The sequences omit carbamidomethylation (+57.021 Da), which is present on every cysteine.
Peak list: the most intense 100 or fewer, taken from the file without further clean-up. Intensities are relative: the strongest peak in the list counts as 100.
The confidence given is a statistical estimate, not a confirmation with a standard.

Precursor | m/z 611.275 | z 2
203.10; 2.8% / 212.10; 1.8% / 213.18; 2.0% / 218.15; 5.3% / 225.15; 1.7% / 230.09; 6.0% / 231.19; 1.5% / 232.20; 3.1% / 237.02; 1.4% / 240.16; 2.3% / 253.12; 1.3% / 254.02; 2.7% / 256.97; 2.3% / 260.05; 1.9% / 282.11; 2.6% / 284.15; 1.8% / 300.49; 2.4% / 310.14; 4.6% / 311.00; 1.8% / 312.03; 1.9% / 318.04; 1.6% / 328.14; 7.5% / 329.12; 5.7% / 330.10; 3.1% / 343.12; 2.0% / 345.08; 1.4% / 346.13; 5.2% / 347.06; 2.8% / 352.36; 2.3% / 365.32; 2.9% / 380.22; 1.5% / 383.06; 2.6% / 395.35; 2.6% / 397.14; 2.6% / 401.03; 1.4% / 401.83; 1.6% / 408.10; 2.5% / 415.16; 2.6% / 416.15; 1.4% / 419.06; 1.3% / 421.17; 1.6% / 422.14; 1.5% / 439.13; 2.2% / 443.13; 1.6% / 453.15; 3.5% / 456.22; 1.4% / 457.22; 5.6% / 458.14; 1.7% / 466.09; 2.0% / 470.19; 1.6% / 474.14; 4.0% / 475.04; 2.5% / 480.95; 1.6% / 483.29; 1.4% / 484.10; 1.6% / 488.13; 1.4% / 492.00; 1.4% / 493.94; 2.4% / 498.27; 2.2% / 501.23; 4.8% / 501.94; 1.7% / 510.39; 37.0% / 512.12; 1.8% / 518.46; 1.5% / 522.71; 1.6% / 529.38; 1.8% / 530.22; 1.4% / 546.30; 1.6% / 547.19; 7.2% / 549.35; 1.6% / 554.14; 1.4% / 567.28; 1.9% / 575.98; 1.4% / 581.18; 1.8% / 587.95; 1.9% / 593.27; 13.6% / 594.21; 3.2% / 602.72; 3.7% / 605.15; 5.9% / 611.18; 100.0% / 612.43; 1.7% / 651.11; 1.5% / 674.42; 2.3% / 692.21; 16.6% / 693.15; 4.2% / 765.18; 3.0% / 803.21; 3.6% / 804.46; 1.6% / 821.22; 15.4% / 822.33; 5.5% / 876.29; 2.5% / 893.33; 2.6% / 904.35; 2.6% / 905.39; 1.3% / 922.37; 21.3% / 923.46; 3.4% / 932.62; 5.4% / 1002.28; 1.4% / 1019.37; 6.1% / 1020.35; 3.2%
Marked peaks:
y(2) +AK 218.15
y(3) +Q 346.13
y(4) +Q 474.14
y(5) +M 605.15
y(6) +S 692.21
y(7) +E 821.22
y(8) +T 922.37
y(9) +P 1019.37
y(9)++ 510.39
b(4) 401.03
b(8) 876.29
y(3)-H2O 328.14
y(4)-NH3 457.22
y(7)-H2O 803.21
y(8)-H2O 904.35
y(9)-H2O++ 501.23
b(4)-H2O 383.06
b(5)-H2O 512.12
y(4)-NH3 iso1 458.14
y(6) iso1 693.15
y(7) iso1 822.33
y(8)-H2O iso1 905.39
y(8) iso1 923.46
y(9) iso1 1020.35
First choice: DSPTESMQQAK (firm)
Modifications: none | Formula: C48H80N14O21S | Matched intensity: 38% | Bond coverage: 8 of 10 | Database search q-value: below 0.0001 | Protein: Uncharacterized MFS-type transporter YvmA (yvmA, O34307) | Species: Bacillus subtilis | Measured neutral mass: 1220.535 Da | Residues the ladder does not order: D1-S2, A10-K11

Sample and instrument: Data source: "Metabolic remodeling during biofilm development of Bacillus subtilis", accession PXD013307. The analysed material came from Bacillus subtilis subsp. subtilis NCIB 3610 = ATCC 6051 = DSM 10. Sample conditions: strain: NCIB 3610; material: pellicle biofilm cells; time: 32 h. Proteins were cut into peptides with trypsin. The technique used to fragment the peptides was HCD. Low-resolution MS/MS; allow 0.5 m/z on fragment masses.